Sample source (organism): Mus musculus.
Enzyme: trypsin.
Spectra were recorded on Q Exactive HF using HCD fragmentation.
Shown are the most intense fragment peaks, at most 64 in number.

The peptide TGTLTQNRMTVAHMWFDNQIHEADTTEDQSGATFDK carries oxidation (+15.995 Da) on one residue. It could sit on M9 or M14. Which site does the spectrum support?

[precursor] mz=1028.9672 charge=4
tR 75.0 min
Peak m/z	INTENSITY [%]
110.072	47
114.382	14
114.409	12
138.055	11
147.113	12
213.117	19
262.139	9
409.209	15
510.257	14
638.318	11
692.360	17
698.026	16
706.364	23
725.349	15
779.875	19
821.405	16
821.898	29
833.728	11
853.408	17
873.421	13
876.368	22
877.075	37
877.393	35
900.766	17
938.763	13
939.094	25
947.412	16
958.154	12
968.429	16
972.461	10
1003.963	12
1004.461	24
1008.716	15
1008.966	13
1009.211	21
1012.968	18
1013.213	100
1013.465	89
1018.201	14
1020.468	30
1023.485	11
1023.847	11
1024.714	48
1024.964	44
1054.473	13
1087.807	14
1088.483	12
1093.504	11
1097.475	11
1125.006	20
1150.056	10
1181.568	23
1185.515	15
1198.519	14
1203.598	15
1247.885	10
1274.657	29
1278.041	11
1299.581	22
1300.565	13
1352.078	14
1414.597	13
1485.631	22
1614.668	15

The site is M14, and the peptide is written TGTLTQNRMTVAHM[Oxidation]WFDNQIHEADTTEDQSGATFDK. With the modification on M14 there is a fit to b13^2 at 706.364, b11 at 1203.598 and b12 at 1274.657; with it on M9 there is not.

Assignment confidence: 98%
Peak labels: 110.072 immonium H, 147.113 y1, 262.139 y2, 409.209 y3, 510.257 y4, 638.318 y6, 706.364 b13^2, 725.349 y7, 779.875 b14^2, 833.728 b21^3, 853.408 y8, 876.368 y16^2, 938.763 b24^3, 939.094 b24^3 isotope, 968.429 y9, 972.461 b25^3, 1003.963 b17^2, 1004.461 b17^2 isotope, 1012.968 precursor-CH4SO^4, 1024.714 precursor-NH3^4, 1024.964 precursor-NH3^4 isotope, 1097.475 y10, 1125.006 b19^2, 1181.568 b20^2, 1198.519 y11, 1203.598 b11, 1274.657 b12, 1278.041 y22^2, 1299.581 y12, 1414.597 y13, 1485.631 y14, 1614.668 y15